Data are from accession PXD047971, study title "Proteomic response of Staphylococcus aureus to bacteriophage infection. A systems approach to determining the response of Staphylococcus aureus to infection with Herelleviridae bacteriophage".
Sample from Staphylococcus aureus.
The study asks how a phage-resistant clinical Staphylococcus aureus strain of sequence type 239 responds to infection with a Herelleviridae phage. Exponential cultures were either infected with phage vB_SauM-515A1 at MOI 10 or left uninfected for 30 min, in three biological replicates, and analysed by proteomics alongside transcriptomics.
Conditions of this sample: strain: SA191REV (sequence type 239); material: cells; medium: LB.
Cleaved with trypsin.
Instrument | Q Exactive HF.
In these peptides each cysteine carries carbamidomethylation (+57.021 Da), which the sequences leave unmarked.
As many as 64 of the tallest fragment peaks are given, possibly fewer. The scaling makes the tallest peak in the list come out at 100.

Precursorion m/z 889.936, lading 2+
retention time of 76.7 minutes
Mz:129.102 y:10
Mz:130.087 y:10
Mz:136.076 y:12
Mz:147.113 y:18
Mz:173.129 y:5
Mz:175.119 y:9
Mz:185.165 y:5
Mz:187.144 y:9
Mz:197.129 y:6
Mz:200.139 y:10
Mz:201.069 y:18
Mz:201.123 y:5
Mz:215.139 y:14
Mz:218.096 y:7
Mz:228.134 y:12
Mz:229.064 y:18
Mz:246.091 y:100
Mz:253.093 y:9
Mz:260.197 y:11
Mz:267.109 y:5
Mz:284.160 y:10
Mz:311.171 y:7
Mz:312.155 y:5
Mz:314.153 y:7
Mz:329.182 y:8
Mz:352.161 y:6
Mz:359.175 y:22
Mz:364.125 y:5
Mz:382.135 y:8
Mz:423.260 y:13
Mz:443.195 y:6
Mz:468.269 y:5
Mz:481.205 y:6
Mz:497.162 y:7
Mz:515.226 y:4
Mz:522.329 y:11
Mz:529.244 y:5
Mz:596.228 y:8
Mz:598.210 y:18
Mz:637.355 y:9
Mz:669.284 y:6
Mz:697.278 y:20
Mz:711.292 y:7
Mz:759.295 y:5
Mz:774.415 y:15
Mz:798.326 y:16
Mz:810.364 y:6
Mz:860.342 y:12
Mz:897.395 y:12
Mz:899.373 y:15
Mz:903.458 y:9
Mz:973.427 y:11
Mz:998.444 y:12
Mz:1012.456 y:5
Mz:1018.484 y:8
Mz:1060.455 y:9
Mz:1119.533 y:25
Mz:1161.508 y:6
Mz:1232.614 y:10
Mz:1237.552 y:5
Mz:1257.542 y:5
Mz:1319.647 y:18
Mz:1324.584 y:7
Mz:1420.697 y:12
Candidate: MNLTSITDEHDVYLK
ID confidence: near certain, 99%
Not ruled out: none found
Modified residues: none
Calculated monoisotopic mass: 1777.8557 Da
Share of listed intensity explained: 67%
Bond coverage: 13 of 14
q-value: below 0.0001
From protein: Ribosomal RNA small subunit methyltransferase G (rsmG, P64239)
Location: 39-53
Protein's organism: Staphylococcus aureus
Ion assignments: {"b2": 246.09, "y9": 1119.53, "b3": 359.18, "y11": 1319.65, "y1": 147.11, "b2-NH3": 229.06, "y6": 774.42, "int. LT": 215.14, "y3": 423.26, "y12": 1420.70, "int. NL": 228.13, "imm. Y": 136.08, "y2": 260.20, "y4": 522.33, "y1-H2O": 129.10, "y10": 1232.61, "int. NL-CO": 200.14, "y1-NH3": 130.09, "y7": 903.46, "int. HD": 253.09, "int. LT-CO": 187.14, "y5": 637.36, "y8": 1018.48, "int. NLT": 329.18, "int. DEH": 382.14, "a2": 218.10, "int. DEHD": 497.16, "int. NLT-H2O": 311.17, "b4-NH3": 443.20, "int. HDV": 352.16, "int. LT-H2O": 197.13, "int. EHDV": 481.21, "int. EH": 267.11, "b11": 1257.54, "int. SI-CO": 173.13, "b5-H2O": 529.24, "int. SI": 201.12, "int. DEH-H2O": 364.13, "int. HDVY": 515.23}